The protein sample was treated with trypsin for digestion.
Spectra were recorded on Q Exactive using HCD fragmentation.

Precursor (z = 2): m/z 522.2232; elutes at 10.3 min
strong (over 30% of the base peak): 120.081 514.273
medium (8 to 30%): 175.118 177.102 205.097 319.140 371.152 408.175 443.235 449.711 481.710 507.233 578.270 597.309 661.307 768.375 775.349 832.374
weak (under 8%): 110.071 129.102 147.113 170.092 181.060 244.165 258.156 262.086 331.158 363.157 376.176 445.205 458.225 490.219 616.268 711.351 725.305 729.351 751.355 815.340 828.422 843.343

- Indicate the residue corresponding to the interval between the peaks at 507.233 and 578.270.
  That is a gap of 71.037, so it matches alanine (A) (residue mass 71.037).

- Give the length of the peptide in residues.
  A total of 9 residues.

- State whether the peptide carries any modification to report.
  Yes. Modification list: oxidation on M4 and oxidation on M8.

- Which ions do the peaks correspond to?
  y1 +R at 175.118, y4 +GQM(ox) at 507.233, y5 +A at 578.270, y6 +M(ox) at 725.305, y6²⁺ at 363.157, b2 +FG at 205.097, b3 +N at 319.140, y2-CH4SO at 258.156, y4-CH4SO at 443.235, y5-CH4SO at 514.273, y6-CH4SO at 661.307, y6-CH4SO²⁺ at 331.158, y7-CH4SO at 775.349, y8-CH4SO at 832.374, a2 at 177.102, precursor-CH4SO²⁺ at 490.219, int(NM(ox)) at 262.086, imm. F at 120.081

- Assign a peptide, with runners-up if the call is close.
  {"FGNM(ox)AGQM(ox)R": "secure"}

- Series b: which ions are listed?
  b2 and b3.

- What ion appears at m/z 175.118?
  At m/z 175.118 the ion is y1, which denotes the last residue (R), charge 1+.

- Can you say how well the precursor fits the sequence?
  Compared with the calculated m/z (522.2235), the error amounts to -0.6 ppm.

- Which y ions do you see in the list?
  y1, y4, y5 and y6.